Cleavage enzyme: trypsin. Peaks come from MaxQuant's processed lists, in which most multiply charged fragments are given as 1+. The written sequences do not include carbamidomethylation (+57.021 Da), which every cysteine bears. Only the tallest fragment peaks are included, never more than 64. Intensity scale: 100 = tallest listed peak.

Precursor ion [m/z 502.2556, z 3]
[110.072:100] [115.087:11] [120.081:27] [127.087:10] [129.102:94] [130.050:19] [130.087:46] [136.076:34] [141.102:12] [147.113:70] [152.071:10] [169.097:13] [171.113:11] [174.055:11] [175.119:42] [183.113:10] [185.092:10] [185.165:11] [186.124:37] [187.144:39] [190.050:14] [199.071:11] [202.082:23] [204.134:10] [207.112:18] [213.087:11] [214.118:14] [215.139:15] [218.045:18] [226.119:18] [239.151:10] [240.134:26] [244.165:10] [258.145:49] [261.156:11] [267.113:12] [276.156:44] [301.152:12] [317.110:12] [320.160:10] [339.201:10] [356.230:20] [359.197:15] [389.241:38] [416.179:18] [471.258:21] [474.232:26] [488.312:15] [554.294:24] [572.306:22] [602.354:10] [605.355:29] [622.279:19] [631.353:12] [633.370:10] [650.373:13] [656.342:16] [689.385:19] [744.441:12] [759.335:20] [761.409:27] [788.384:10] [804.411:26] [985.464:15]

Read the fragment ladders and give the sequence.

With m/z 502.2556 and charge 3+, the precursor has a neutral mass of 1503.745 Da.

Here is the y series, read from the C-terminus and starting from water plus a proton (19.018):
y1 147.113: +128.095 = K
y2 276.156: +129.043 = E
y3 389.241: +113.085 = L/I
y4 488.312: +99.071 = V
y5 602.354: +114.042 = N
y6 689.385: +87.031 = S
y7 804.411: +115.026 = D
From the last y ion to the intact peptide (MH+): 700.34 = an unread stretch

b ions in order from the N-terminus, measured from a proton (1.007):
b? 356.230: +355.223 = an unread stretch
b? 471.258: +115.028 = D
b? 572.306: +101.048 = T

b 572.306 plus y 804.411 differs from the neutral mass plus two protons by 129.04 = E

From these steps alone: [gap 355.223]DTEDSNVLEK. L = Leu or Ile.

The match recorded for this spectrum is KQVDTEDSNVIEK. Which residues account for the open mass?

- KQV: calculated 355.222, observed 355.223
Whole peptide: calculated 1503.742 Da, measured 1503.745.

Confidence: 0.99
Marked peaks: 147.113 -> y1 +K, 276.156 -> y2 +E, 389.241 -> y3 +I, 488.312 -> y4 +V, 602.354 -> y5 +N, 689.385 -> y6 +S, 804.411 -> y7 +D, 356.230 -> b3 +KQV, 471.258 -> b4 +D, 572.306 -> b5 +T, 129.102 -> y1-H2O, 130.087 -> y1-NH3, 258.145 -> y2-H2O, 239.151 -> b2-H2O, 240.134 -> b2-NH3, 120.081 -> b2-H2O++, 339.201 -> b3-NH3, 554.294 -> b5-H2O, 301.152 -> internal SNV, 317.110 -> internal DSN, 416.179 -> internal DSNV